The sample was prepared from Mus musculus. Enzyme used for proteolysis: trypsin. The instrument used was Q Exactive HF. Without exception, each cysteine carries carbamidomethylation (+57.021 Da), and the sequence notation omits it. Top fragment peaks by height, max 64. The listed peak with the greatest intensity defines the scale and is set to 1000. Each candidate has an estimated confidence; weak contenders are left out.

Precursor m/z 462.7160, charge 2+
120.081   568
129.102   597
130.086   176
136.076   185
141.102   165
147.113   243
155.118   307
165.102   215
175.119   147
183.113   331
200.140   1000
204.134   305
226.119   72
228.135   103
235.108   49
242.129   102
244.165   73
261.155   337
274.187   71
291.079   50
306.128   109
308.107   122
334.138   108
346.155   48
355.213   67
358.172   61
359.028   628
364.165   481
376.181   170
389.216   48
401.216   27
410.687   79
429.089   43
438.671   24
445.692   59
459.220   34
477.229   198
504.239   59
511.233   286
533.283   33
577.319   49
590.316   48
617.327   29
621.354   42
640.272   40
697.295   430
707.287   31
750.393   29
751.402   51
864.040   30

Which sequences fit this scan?
NLGEFCGK
Conf.: 0.99

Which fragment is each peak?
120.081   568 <immonium F>
129.102   597 <y1-H2O>
130.086   176 <y1-NH3>
136.076   185 <none>
141.102   165 <none>
147.113   243 <y1>
155.118   307 <none>
165.102   215 <none>
175.119   147 <none>
183.113   331 <none>
200.140   1000 <a2>
204.134   305 <y2>
226.119   72 <none>
228.135   103 <b2>
235.108   49 <none>
242.129   102 <none>
244.165   73 <none>
261.155   337 <none>
274.187   71 <none>
291.079   50 <none>
306.128   109 <none>
308.107   122 <FC internal>
334.138   108 <GEF internal>
346.155   48 <y3-H2O>
355.213   67 <none>
358.172   61 <none>
359.028   628 <none>
364.165   481 <y3>
376.181   170 <none>
389.216   48 <none>
401.216   27 <none>
410.687   79 <none>
429.089   43 <none>
438.671   24 <none>
445.692   59 <none>
459.220   34 <none>
477.229   198 <none>
504.239   59 <none>
511.233   286 <y4>
533.283   33 <none>
577.319   49 <none>
590.316   48 <none>
617.327   29 <none>
621.354   42 <none>
640.272   40 <y5>
697.295   430 <y6>
707.287   31 <none>
750.393   29 <none>
751.402   51 <none>
864.040   30 <none>

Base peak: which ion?
The peak at m/z 200.140 belongs to a2, i.e. the first 2 residues (NL), charge 1+, minus CO.